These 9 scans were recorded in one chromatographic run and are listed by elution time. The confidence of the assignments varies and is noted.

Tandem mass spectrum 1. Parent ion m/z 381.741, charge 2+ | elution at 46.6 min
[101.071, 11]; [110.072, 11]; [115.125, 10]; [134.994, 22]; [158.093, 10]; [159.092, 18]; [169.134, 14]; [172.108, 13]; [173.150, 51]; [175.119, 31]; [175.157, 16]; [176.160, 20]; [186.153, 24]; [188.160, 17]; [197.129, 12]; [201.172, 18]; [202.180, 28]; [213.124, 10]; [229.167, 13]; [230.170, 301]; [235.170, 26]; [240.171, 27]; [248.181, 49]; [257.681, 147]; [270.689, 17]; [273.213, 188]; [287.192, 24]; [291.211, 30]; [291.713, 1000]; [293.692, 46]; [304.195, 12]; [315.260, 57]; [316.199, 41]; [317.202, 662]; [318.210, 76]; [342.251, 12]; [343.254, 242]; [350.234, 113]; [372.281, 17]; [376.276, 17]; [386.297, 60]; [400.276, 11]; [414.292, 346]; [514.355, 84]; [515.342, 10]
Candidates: unidentified

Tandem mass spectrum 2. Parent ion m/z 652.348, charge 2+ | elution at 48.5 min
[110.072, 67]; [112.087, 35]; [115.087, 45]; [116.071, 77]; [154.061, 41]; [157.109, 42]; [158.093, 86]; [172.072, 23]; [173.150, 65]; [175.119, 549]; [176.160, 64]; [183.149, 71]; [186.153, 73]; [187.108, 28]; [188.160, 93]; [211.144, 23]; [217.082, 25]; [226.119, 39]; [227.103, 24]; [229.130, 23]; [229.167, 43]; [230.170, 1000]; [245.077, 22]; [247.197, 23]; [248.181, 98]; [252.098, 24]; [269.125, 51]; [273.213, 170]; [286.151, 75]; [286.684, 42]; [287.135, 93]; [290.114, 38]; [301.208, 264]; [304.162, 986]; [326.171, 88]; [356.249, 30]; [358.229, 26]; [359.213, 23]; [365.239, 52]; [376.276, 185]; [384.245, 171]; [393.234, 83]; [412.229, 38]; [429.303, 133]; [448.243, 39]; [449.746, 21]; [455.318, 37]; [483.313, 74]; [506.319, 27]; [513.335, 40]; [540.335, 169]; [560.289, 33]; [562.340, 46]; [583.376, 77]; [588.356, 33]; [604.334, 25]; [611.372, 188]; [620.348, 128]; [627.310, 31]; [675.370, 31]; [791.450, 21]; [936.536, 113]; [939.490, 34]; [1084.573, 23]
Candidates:
1) (tmt)-AM(ox)VGAPIDER 80%
Peak labels:
112.087,Imm-R-NH3
157.109,y1-H2O
158.093,y1-NH3
175.119,y1
226.119,GAP internal
230.170,intact tag
273.213,a1
286.151,y2-H2O
287.135,y2-NH3
301.208,b1
304.162,y2
326.171,PID internal
384.245,b2-CH4SO
448.243,b2
483.313,b3-CH4SO
540.335,b4-CH4SO
604.334,b4
611.372,b5-CH4SO
620.348,parent-CH4SO^2
675.370,b5
936.536,b8-CH4SO
939.490,y9-CH4SO

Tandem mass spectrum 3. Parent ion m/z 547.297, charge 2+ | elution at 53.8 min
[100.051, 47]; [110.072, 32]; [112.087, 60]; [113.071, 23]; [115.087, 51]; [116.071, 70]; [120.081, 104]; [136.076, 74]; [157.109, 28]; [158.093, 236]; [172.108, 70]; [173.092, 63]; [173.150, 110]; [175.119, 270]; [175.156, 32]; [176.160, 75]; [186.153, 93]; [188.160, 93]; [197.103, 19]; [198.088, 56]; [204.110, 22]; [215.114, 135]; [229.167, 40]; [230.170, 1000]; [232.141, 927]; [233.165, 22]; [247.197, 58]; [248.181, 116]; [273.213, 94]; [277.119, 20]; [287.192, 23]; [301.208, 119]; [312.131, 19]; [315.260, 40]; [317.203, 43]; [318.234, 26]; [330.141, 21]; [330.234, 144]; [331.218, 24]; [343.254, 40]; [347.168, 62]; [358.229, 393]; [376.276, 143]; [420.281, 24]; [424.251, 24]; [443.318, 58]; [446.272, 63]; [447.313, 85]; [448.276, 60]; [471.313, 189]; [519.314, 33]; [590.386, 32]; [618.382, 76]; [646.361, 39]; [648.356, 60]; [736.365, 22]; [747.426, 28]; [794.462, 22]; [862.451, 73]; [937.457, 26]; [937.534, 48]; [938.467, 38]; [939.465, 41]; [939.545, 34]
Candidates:
1) (tmt)-AFAVEDGR 90%
Modified residues: a TMT 6/10/11-plex tag on the N-terminus
Share of listed intensity explained: 54%
Order not shown by the fragments: none
Peak labels:
112.087,Imm-R-NH3
120.081,Imm-F
157.109,y1-H2O
158.093,y1-NH3
175.119,y1
215.114,y2-NH3
230.170,intact tag
232.141,y2
273.213,a1
301.208,b1
330.141,y3-NH3
347.168,y3
420.281,a2
448.276,b2
519.314,b3
590.386,a4
618.382,b4
747.426,b5
862.451,b6

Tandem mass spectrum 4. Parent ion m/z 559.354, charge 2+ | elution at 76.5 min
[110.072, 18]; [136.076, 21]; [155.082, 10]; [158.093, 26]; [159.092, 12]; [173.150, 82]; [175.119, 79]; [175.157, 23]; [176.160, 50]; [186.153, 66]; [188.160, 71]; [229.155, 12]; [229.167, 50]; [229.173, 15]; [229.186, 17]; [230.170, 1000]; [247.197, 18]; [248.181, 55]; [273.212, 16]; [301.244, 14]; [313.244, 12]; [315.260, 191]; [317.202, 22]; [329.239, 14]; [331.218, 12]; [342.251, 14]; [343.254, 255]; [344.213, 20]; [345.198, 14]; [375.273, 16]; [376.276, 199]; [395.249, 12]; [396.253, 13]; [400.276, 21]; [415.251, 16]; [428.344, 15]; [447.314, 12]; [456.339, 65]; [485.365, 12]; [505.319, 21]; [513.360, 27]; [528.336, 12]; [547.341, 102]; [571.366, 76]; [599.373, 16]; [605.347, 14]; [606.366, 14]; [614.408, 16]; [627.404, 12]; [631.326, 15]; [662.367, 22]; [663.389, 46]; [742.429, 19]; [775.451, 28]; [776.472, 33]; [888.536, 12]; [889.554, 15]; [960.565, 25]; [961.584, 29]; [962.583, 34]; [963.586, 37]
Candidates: unknown

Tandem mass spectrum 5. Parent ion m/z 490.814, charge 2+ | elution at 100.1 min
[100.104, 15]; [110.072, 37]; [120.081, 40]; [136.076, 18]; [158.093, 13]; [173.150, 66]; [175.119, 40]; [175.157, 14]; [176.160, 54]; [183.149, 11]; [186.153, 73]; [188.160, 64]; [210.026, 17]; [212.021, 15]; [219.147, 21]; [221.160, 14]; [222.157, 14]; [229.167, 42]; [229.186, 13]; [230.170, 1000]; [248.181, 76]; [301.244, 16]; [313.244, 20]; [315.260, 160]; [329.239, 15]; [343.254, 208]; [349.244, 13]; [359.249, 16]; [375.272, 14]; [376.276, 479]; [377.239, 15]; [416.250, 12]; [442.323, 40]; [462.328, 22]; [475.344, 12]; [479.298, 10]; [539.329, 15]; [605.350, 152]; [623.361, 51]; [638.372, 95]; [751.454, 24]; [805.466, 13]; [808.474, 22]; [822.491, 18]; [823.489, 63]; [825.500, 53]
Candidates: no confident match

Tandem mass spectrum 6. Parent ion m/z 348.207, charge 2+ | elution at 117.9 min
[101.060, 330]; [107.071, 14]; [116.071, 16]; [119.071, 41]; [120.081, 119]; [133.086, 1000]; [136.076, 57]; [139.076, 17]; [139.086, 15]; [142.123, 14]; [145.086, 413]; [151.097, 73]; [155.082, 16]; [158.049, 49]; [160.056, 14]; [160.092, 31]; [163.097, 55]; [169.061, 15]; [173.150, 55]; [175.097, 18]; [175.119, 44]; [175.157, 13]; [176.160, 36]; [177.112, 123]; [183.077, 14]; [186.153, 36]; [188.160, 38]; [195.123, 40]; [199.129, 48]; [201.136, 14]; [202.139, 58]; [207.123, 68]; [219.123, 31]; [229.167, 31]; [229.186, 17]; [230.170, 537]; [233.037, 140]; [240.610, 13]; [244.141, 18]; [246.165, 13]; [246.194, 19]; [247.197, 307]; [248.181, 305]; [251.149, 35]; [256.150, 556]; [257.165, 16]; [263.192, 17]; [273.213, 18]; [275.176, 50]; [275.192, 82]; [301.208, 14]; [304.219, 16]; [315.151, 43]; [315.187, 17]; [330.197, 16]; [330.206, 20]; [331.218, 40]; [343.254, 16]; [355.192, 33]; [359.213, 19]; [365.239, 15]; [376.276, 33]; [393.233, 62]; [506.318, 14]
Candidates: no peptide assigned

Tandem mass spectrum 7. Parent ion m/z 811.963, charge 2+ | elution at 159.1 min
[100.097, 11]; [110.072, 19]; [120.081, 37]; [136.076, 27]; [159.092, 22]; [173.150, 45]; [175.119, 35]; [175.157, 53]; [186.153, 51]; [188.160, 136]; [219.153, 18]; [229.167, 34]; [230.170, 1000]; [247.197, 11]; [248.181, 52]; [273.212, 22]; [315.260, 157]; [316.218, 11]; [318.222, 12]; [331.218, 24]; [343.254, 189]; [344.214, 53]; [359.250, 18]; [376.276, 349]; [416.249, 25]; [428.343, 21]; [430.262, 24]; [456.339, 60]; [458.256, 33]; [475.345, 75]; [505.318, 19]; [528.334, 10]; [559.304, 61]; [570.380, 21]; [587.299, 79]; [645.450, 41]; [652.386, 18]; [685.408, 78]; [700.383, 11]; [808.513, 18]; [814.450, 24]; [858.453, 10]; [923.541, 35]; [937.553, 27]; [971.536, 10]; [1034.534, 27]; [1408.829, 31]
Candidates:
1) (tmt)-NNEIGTLFEK(tmt) 98%
Modified residues: a TMT 6/10/11-plex tag on the N-terminus and a TMT 6/10/11-plex tag on K10
Share of listed intensity explained: 56%
Order not shown by the fragments: G5-T6
Peak labels:
120.081,Imm-F
230.170,intact tag
316.218,a1
344.214,b1
359.250,y1-NH3
376.276,y1
430.262,a2
458.256,b2
505.318,y2
559.304,a3
587.299,b3
652.386,y3
700.383,b4
858.453,b6
923.541,y6
971.536,b7

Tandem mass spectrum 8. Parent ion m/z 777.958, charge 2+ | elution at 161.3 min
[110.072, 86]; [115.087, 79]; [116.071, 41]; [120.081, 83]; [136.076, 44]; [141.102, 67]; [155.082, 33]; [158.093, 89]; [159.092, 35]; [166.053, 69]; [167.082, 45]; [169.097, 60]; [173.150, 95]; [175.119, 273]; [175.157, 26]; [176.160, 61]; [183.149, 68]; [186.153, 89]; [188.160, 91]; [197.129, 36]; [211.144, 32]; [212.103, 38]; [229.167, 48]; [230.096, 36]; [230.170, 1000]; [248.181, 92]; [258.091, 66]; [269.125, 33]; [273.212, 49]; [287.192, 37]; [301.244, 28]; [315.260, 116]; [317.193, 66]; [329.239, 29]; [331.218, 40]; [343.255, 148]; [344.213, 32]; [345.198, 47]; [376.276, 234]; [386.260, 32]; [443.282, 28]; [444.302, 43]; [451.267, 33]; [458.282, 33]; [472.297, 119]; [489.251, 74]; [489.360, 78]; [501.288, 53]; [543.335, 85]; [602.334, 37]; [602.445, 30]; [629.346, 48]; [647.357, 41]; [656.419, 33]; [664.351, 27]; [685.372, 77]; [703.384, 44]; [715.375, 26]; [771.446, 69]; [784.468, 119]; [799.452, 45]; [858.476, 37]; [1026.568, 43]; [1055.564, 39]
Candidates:
1) (tmt)-LEAIDSPAIAAVR 90%
Modified residues: a TMT 6/10/11-plex tag on the N-terminus
Share of listed intensity explained: 44%
Order not shown by the fragments: P7-A8, I9-V12
Peak labels:
158.093,y1-NH3
175.119,y1
230.170,intact tag
315.260,a1
343.255,b1
444.302,a2
472.297,b2
543.335,b3
656.419,b4
771.446,b5
784.468,y8
858.476,b6
1026.568,b8

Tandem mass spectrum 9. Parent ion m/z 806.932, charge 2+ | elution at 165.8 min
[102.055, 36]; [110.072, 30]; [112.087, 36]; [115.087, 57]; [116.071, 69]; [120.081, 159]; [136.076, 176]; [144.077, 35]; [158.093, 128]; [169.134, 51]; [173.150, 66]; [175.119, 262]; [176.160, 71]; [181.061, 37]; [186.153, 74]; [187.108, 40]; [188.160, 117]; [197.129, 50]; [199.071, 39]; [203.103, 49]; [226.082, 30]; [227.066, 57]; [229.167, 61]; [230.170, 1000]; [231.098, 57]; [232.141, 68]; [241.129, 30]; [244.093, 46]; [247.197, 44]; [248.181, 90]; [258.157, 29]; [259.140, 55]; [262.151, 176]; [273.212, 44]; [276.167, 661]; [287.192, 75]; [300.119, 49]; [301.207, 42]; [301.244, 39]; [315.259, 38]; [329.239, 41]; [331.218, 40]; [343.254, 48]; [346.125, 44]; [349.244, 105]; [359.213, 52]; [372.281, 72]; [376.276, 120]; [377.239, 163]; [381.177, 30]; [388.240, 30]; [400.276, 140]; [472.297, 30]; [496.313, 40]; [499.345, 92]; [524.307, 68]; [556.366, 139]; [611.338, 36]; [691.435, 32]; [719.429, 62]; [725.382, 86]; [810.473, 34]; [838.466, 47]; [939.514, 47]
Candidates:
1) (tmt)-FFSNLTPVSDTR 95%
Modified residues: a TMT 6/10/11-plex tag on the N-terminus
Share of listed intensity explained: 50%
Order not shown by the fragments: P7-D10
Peak labels:
112.087,Imm-R-NH3
120.081,Imm-F
158.093,y1-NH3
175.119,y1
230.170,intact tag
258.157,y2-H2O
259.140,y2-NH3
276.167,y2
349.244,a1
377.239,b1
496.313,a2
524.307,b2
611.338,b3
725.382,b4
810.473,a5
838.466,b5
939.514,b6

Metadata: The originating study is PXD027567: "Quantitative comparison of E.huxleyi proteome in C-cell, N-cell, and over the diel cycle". Sample from Emiliania huxleyi. The sample was digested using trypsin. The instrument in this experiment was Q Exactive HF; ions were fragmented by HCD.